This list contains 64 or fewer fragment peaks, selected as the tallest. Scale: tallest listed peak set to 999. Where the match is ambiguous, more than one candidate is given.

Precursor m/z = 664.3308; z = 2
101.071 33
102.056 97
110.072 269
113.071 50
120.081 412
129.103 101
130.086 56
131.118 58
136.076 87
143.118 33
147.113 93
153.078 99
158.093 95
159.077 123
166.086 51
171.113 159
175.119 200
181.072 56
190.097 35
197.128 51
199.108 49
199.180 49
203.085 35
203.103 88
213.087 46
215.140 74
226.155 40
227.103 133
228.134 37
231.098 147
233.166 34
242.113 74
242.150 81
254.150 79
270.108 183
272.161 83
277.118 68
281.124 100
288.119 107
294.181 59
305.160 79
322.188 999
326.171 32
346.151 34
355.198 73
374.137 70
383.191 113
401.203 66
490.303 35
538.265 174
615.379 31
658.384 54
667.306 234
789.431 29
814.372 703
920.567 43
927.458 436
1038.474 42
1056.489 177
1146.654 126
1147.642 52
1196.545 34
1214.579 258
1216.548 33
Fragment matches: 102.056: immonium E | 120.081: immonium F | 143.118: a2 | 158.093: y1-NH3 | 159.077: internal GT | 171.113: b2 | 175.119: y1 | 203.103: internal TE-CO | 213.087: internal TE-H2O | 231.098: internal TE | 254.150: b3-H2O | 270.108: internal GTE-H2O | 272.161: b3 | 277.118: internal FE | 288.119: internal GTE | 305.160: y2-NH3 | 322.188: y2 | 383.191: b4-H2O | 401.203: b4 | 538.265: y4 | 667.306: y5 | 814.372: y6 | 927.458: y7 | 1214.579: y10
First choice: IGTELFETDFR (confidence 0.99)
Backbone bonds with an ion: 9 of 10 | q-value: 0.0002 | From protein: Nitroreductase (TPE_0786, S5ZL35) | Position in protein: 91-101 | Neutral mass: 1326.647 Da

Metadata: The sample: organism: Treponema pedis; material: cell pellet. The sample was digested using trypsin. Measured on Q Exactive.